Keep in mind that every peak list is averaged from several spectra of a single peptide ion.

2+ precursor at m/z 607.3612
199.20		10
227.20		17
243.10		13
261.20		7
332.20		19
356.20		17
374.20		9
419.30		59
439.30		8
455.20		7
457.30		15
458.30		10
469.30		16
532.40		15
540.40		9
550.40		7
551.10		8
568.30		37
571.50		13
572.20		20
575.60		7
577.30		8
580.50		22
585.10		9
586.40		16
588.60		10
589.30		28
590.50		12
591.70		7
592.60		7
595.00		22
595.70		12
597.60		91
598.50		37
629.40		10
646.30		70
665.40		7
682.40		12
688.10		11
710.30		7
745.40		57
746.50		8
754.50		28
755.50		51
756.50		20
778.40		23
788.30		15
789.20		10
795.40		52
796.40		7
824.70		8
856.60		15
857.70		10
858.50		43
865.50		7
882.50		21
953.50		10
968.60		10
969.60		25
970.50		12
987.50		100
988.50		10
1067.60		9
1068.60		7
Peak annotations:
261.20 → y2+
332.20 → y3+
419.30 → y4+
532.40 → y5+
646.30 → y6+
745.40 → y7+
858.50 → y8+
987.50 → y9+
551.10 → y10++
227.20 → b2+
356.20 → b3+
469.30 → b4+
568.30 → b5+
682.40 → b6+
795.40 → b7+
882.50 → b8+
953.50 → b9+
1067.60 → b10+
243.10 → y2-H2O+
550.40 → b5-H2O+
665.40 → b6-NH3+
778.40 → b7-NH3+
865.50 → b8-NH3+
199.20 → a2+
540.40 → a5+
746.50 → y7+ isotope
796.40 → b7+ isotope
988.50 → y9+ isotope
1068.60 → b10+ isotope
Rank 1: ILELVNISANK (near certain)
PTMs: none
Intensity explained: 53%
Bond coverage: 10 of 10
From protein: Serine hydroxymethyltransferase, mitochondrial (shm2, Q10104)
Protein positions: 383-393
Species: Schizosaccharomyces pombe

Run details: The sample comes from Schizosaccharomyces pombe. Tandem mass spectra were obtained by CID. Fragment tolerance: 0.5 m/z.